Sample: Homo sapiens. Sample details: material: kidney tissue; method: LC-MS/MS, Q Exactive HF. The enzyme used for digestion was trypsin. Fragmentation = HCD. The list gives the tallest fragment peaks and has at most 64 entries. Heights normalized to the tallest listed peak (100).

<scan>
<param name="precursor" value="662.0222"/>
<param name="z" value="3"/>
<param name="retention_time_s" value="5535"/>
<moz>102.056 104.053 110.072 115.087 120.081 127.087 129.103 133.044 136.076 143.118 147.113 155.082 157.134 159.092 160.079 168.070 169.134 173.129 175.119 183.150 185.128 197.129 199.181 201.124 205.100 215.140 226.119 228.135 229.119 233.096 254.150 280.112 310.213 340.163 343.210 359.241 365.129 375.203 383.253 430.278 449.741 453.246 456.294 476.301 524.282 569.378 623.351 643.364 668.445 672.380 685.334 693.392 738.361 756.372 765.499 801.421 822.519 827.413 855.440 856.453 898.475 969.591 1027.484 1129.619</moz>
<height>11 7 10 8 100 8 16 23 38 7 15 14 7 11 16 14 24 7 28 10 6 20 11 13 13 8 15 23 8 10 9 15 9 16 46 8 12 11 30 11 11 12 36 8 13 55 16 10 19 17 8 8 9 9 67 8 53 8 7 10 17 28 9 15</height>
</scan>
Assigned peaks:
y1 +R	175.119
y3 +PA	343.210
y4 +L	456.294
y5 +L	569.378
y6 +V	668.445
y7 +P	765.499
y7++	383.253
y8 +G	822.519
y9 +F	969.591
y10 +C(cam)	1129.619
b2 +MT	233.096
b6	685.334
b7 +A	756.372
b8 +V	855.440
b7-H2O	738.361
a2	205.100
int GP-CO	127.087
int GP	155.082
int LA-CO	157.134
int PV-CO	169.134
int LA	185.128
int PV	197.129
int PQ	226.119
int NL	228.135
int GPV	254.150
int PVL	310.213
int PQN	340.163
int C(cam)FG	365.129
int PQNL	453.246
int PQNLA	524.282
int PQNLAV	623.351
Imm-M	104.053
Imm-F	120.081
Imm-C(cam)	133.044
Peptide: MTPQNLAVC(cam)FGPVLLPAR, almost certain, 99%
PTMs: carbamidomethylation on C9
Theoretical neutral mass: 1983.0434 Da
Precursor mass error: +0.7 ppm
Backbone bonds with an ion: 12 of 17
Protein match: Rho GTPase-activating protein SYDE1 (SYDE1, Q6ZW31)
Position in protein: 548-565
Neutral mass: 1983.045 Da
Order not shown by the fragments: M1-T2, P3-L6, P16-A17